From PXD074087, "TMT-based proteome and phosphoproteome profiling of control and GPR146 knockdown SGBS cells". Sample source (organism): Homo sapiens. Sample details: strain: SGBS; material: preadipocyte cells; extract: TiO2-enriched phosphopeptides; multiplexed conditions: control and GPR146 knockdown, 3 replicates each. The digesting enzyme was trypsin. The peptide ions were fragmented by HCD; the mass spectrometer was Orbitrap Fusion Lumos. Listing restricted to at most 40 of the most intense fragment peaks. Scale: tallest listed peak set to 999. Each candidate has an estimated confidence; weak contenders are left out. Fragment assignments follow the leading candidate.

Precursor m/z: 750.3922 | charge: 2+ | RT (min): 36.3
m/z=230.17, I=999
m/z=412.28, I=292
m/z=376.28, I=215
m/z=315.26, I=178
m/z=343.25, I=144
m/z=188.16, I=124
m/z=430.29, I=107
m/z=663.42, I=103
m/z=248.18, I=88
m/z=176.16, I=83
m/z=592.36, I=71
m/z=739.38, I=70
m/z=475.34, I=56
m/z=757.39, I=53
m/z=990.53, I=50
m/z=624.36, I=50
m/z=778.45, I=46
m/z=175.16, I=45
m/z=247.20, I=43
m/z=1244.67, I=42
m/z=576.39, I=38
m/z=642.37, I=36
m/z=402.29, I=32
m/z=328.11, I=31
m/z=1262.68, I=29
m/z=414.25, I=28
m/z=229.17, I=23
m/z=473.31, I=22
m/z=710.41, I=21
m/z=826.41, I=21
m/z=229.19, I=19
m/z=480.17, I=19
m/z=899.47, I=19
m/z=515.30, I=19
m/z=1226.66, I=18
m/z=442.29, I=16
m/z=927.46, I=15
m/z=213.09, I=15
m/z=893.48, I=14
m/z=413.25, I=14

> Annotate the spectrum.
376.28 y1 +K[TMT6plex]
475.34 y2 +V
576.39 y3 +T
663.42 y4 +S
778.45 y5 +D
893.48 y6 +D
990.53 y7 +P
343.25 b1 +[TMT6plex]-L
412.28 b2-H3PO4
624.36 b4-H3PO4
739.38 b5-H3PO4
826.41 b6-H3PO4
927.46 b7-H3PO4
315.26 a1
328.11 internal-PDD
230.17 whole tag

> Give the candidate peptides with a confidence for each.
1. [TMT6plex]-LS[Phospho]PDDSTVK[TMT6plex] - 0.99

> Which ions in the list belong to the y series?
y1, y2, y3, y4, y5, y6 and y7.

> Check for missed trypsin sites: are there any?
Count: 0.